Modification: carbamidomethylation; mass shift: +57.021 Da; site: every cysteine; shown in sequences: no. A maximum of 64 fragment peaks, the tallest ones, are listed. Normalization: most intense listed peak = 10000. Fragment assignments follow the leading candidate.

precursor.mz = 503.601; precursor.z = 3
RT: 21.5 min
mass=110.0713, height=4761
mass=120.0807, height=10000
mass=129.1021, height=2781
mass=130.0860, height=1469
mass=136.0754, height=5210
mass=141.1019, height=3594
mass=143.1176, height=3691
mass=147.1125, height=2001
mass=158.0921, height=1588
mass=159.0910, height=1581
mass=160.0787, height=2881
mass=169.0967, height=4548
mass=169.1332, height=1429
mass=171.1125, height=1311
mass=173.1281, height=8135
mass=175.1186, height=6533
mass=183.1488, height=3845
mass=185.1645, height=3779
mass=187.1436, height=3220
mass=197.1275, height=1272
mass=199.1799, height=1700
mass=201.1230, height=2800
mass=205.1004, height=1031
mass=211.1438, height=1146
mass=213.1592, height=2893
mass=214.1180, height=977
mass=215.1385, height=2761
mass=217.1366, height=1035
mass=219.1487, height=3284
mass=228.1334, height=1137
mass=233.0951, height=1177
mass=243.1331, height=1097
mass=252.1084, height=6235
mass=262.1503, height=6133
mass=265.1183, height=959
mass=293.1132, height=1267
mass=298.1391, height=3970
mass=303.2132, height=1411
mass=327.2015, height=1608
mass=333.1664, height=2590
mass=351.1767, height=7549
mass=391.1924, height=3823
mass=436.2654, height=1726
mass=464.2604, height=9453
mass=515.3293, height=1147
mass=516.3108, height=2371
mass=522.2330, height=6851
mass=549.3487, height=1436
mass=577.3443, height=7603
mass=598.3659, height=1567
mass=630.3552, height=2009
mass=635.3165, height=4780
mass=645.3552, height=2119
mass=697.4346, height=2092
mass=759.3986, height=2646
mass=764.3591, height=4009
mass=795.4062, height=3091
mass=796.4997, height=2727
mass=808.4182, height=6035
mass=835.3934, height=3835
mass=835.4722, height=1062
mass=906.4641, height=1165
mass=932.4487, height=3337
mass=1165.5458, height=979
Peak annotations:
175.12 → y1 +R
262.15 → y2 +S
391.19 → y3 +E
522.23 → y4 +M
635.32 → y5 +L
764.36 → y6 +E
835.39 → y7 +A
932.45 → y8 +P
252.11 → b2 +HN
351.18 → b3 +V
464.26 → b4 +I
577.34 → b5 +I
158.09 → y1-NH3
333.17 → b3-H2O
436.27 → a4
549.35 → a5
298.14 → PAE internal
327.20 → NVI internal
110.07 → immonium H
Matches:
* HNVIIPAELMESR: 0.99
Molecular formula: C65H109N19O20S
Calculated monoisotopic mass: 1507.7817 Da
Intensity explained: 43%
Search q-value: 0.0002
Taxon: Acetivibrio thermocellus
Residues the ladder does not order: H1-N2

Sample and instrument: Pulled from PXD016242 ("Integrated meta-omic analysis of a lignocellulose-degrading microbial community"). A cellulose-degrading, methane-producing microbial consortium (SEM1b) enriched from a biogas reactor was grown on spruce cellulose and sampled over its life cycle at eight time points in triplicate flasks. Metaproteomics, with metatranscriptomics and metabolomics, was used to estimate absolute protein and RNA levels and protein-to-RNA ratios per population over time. Protein cleavage by trypsin. Spectra were recorded on Q Exactive using HCD fragmentation.